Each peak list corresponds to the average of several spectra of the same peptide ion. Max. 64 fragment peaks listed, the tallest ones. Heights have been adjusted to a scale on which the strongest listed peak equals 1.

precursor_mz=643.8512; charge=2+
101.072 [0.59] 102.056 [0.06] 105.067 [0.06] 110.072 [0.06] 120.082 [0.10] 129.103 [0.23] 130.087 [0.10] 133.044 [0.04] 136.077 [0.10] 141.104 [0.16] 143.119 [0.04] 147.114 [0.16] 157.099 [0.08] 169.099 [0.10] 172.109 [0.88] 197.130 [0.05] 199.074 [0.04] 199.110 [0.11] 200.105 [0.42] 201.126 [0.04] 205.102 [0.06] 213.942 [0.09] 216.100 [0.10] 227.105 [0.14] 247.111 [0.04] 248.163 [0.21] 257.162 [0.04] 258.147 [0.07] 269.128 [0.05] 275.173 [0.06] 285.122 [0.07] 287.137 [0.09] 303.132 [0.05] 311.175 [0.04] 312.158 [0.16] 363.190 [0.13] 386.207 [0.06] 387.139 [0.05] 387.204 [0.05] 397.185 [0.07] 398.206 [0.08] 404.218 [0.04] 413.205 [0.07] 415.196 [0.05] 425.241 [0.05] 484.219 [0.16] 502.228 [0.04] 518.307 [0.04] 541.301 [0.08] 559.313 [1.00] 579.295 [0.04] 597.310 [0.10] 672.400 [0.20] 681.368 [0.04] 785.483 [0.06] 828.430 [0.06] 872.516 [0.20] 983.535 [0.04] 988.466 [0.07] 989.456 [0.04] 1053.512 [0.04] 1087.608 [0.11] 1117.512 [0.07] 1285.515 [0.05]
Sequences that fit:
1. [+57.0215]-AASQSIIPVDTK [99%]
Monoisotopic mass: 1285.6878 Da
Share of listed intensity explained: 70%
Source protein: D-erythrose-4-phosphate dehydrogenase (epd, P0A9B6)
Position in protein: 203-214
Order not fixed by the main ion series: A1-A2, P8-V9
Peaks accounted for:
- 101.072: a1
- 129.103: y1-H2O
- 130.087: y1-NH3
- 147.114: y1
- 172.109: a2
- 197.130: internal-PV
- 200.105: b2
- 201.126: internal-SI
- 216.100: internal-SQ
- 248.163: y2
- 269.128: b3-H2O
- 285.122: internal-SQS-H2O
- 287.137: b3
- 303.132: internal-SQS
- 312.158: internal-PVD
- 363.190: y3
- 387.204: a4
- 397.185: b4-H2O
- 413.205: internal-PVDT
- 415.196: b4
- 425.241: internal-IPVD
- 484.219: b5-H2O
- 502.228: b5
- 541.301: y5-H2O
- 559.313: y5
- 672.400: y6
- 785.483: y7
- 872.516: y8
- 1087.608: y10

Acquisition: The sample was obtained from Escherichia coli. Ion dissociation was performed by HCD.